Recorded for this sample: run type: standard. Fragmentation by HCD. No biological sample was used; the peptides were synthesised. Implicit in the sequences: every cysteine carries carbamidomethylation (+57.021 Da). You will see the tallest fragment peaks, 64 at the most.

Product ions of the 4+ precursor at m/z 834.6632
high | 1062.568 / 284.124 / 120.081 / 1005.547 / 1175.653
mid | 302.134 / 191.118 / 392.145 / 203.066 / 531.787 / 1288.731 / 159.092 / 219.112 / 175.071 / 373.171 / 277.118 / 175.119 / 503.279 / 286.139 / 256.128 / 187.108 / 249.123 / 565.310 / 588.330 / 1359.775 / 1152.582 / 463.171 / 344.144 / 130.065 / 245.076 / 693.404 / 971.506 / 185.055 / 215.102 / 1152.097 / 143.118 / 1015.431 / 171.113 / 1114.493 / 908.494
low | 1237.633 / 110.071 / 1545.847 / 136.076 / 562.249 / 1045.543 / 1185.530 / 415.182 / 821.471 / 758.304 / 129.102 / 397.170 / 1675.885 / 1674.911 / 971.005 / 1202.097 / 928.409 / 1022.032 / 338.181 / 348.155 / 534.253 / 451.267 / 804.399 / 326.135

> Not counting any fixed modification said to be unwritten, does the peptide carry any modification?
No reportable modification.

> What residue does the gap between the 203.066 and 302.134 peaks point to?
The match is valine (V): gap 99.068, residue mass 99.068.

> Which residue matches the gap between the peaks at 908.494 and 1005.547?
The observed gap, 97.053, agrees with the residue mass of proline (P), 97.053.

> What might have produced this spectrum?
DSVAFEDVAVNFTHEEWALLGPSQKNLYR (0.99)

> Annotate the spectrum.
- y9, 1062.568
- b3-H2O, 284.124
- F immonium, 120.081
- y8, 1005.547
- y10, 1175.653
- b3, 302.134
- internal AF-CO, 191.118
- internal FED, 392.145
- b2, 203.066
- y9 2+, 531.787
- y11, 1288.731
- W immonium, 159.092
- internal AF, 219.112
- a2, 175.071
- b4, 373.171
- internal FE, 277.118
- y1, 175.119
- y8 2+, 503.279
- internal DVA, 286.139
- internal SV, 187.108
- internal FT, 249.123
- y4, 565.310
- y10 2+, 588.330
- y12, 1359.775
- internal EDV, 344.144
- internal ED, 245.076
- y5, 693.404
- y16 2+ 13C, 971.506
- b2-H2O, 185.055
- internal DV, 215.102
- internal VA-CO, 143.118
- internal VA, 171.113
- y7, 908.494
- H immonium, 110.071
- y13, 1545.847
- Y immonium, 136.076
- y9-NH3, 1045.543
- internal EDVA, 415.182
- y16 2+, 971.005
- y2, 338.181
- internal AFE, 348.155
- y3, 451.267
- internal EDV-H2O, 326.135